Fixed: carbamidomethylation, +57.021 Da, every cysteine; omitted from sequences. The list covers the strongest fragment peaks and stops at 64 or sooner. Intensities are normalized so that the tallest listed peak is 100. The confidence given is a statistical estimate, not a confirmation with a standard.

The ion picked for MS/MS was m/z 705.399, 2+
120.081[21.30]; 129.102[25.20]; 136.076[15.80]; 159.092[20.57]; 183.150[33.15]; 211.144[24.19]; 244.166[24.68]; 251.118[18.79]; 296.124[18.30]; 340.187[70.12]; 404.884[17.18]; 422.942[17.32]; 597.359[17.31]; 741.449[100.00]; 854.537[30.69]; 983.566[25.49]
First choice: ESPLELPSLSLPK
Posterior probability: 90%
Other candidates: none
Mods: none
Chemical formula: C64H108N14O21
Monoisotopic mass: 1408.7813 Da
Intensity explained: 77%
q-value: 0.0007
Protein match: Uncharacterized protein (THAPSDRAFT_10647, B8CE49)
Neutral mass: 1408.783 Da
Order not fixed by the main ion series: E1-S2, P3-L4, P7-L11, P12-K13
Interpreted peaks: y7 = 741.45, internal PLE = 340.19, internal PL-CO = 183.15, y8 = 854.54, y9 = 983.57, y1-H2O = 129.10, y2 = 244.17, internal PL = 211.14, b3-H2O = 296.12, y11^2 = 597.36

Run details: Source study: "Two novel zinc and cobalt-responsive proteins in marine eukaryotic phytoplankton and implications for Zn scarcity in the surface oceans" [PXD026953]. Recorded for this sample: organism: Thalassiosira pseudonana; strain: CCMP1335; material: whole cells; treatment: zinc added (no cobalt); time: log phase; medium: EDTA-buffered trace metal seawater medium. Digestion: trypsin. For these measurements the instrument was Q Exactive.